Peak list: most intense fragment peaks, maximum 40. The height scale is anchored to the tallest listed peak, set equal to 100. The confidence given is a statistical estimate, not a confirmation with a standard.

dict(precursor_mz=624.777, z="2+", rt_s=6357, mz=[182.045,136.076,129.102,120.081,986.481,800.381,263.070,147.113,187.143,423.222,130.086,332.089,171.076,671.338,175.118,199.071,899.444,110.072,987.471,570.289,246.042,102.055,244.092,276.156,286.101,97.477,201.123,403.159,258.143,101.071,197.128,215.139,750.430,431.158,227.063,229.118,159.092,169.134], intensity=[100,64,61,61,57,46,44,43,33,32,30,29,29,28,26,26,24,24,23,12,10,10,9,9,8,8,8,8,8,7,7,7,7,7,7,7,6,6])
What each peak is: 129.102 (y1-H2O+), 120.081 (imm. F), 986.481 (y8+), 800.381 (y6+), 263.070 (b2+), 147.113 (y1+), 423.222 (y3+), 130.086 (y1-NH3+), 332.089 (b3-H2O+), 671.338 (y5+), 199.071 (b2-CH4SO+), 899.444 (y7+), 570.289 (y4+), 102.055 (imm. E), 276.156 (y2+), 286.101 (b3-CH4SO+), 201.123 (int VE-CO), 258.143 (y2-H2O+), 431.158 (b4-H2O+), 229.118 (int VE)
Top candidate: DM(+15.99)SVETFFEK 99%
PTMs: oxidation on M2 | Calculated mass: 1247.5380 Da | Share of listed intensity explained: 59% | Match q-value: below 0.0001 | Species: Saccharomyces cerevisiae | Residues whose order the peaks leave open: D1-M2

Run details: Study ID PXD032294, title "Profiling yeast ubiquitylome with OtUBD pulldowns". The sample analysed here came from Saccharomyces cerevisiae. The sample: material: whole cell lysate, affinity pulldown eluate; medium: YPD; time: mid-exponential phase. Peptides were produced with trypsin as the protease. The measurements were made on Q Exactive.